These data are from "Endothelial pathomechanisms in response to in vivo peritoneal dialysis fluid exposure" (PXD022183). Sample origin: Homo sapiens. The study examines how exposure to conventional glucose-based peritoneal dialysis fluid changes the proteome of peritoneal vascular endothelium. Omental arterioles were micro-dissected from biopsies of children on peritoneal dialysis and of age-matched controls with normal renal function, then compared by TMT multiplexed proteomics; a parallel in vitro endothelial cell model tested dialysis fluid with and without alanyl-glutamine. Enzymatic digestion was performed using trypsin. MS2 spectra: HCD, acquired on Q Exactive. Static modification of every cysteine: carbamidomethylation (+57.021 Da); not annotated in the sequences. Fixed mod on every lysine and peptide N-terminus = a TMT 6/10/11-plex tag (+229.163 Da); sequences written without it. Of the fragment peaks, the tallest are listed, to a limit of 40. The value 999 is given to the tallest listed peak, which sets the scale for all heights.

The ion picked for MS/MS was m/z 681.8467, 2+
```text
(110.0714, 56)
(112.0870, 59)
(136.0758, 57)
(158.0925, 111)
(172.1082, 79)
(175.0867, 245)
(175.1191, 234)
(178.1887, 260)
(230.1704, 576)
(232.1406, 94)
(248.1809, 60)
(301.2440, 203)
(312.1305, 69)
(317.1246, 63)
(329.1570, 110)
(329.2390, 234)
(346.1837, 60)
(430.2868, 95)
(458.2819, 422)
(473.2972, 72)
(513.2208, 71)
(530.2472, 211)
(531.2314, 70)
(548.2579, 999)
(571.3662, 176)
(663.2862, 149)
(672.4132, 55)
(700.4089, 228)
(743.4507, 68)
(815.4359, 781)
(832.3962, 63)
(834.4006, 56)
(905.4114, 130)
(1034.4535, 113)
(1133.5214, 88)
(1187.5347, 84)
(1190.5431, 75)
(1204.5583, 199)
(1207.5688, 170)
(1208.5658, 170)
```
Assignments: 548.2579 is y4 | 815.4359 is b5 | 230.1704 is whole tag | 458.2819 is b2 | 329.2390 is b1 | 175.1191 is y1 | 700.4089 is b4 | 530.2472 is y4-H2O | 301.2440 is a1 | 571.3662 is b3 | 663.2862 is y5 | 905.4114 is y7 | 1034.4535 is y8 | 158.0925 is y1-NH3 | 329.1570 is y3-NH3 | 430.2868 is a2 | 232.1406 is y2 | 531.2314 is y4-NH3 | 317.1246 is internal W[Oxidation]N | 346.1837 is y3 | 112.0870 is imm R-NH3 | 672.4132 is a4
First choice: VELEDW[Oxidation]NGR
Posterior probability: 90%
Formula: C56[13C]4H92N15[15N]O20
Precursor mass error: +0.7 ppm
Backbone bonds with an ion: 8 of 8
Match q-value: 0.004
Neutral mass: 1361.679 Da